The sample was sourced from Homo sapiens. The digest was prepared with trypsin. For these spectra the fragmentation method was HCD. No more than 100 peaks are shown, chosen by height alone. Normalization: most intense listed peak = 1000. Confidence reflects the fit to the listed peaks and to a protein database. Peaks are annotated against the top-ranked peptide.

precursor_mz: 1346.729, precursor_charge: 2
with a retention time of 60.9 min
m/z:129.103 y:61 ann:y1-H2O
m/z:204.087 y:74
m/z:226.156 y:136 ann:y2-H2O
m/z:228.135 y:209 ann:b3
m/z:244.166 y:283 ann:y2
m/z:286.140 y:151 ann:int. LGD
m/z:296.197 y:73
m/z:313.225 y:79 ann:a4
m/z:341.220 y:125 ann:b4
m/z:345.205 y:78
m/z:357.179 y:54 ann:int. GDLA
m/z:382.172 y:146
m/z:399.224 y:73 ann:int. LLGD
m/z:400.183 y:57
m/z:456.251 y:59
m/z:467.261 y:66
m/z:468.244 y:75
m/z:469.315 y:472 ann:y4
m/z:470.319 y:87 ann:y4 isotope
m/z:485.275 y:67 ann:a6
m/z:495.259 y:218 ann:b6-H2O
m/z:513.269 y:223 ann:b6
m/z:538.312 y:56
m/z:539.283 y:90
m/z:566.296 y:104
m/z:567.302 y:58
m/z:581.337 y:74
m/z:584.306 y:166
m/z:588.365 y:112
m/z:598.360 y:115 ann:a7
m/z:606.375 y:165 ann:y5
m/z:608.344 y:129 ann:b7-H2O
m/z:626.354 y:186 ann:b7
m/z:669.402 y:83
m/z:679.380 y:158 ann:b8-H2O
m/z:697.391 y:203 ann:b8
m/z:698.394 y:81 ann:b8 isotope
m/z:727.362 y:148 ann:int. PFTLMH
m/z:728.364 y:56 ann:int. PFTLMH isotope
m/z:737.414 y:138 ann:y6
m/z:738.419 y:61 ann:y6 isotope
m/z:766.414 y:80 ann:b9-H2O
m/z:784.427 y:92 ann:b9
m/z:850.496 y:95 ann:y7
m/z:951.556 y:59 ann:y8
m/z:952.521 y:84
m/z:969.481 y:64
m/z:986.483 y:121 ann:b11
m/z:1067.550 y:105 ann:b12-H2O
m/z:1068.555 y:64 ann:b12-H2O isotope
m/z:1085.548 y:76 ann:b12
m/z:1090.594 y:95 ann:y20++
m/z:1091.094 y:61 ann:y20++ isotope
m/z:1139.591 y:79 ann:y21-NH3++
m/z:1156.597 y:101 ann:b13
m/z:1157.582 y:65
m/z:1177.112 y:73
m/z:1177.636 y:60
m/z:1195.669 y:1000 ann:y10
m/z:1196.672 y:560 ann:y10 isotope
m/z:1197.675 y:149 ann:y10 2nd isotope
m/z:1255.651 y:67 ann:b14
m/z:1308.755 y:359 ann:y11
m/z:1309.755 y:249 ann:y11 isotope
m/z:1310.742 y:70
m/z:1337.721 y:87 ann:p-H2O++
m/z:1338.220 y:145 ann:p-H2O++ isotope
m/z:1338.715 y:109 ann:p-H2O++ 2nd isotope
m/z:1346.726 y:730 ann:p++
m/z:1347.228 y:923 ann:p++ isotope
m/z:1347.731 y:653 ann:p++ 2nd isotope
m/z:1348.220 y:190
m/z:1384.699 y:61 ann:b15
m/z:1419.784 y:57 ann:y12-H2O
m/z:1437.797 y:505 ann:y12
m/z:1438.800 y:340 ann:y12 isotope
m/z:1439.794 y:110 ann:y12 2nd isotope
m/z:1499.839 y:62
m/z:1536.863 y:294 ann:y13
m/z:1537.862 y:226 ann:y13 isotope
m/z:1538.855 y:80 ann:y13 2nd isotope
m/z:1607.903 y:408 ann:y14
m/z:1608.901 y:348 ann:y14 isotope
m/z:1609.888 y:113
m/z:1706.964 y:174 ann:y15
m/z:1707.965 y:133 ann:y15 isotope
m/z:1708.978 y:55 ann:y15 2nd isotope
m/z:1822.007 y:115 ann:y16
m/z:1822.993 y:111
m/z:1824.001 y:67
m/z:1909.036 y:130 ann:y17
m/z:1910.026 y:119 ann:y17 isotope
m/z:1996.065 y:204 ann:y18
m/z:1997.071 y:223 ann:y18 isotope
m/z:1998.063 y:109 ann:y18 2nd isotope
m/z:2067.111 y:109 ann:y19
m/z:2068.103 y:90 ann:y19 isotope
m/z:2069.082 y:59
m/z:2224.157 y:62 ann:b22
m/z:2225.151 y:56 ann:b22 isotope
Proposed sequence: GGLLGDLASSDVAVELPFTLMHPKPK
Reliability: firm
PTMs: none
Calculated monoisotopic mass: 2691.4306 Da
Backbone bonds with an ion: 19 of 25
Species: Homo sapiens
Measured neutral mass: 2691.443 Da
Order not shown by the fragments: G1-L3, G5-D6, P17-F18, P23-K24, P25-K26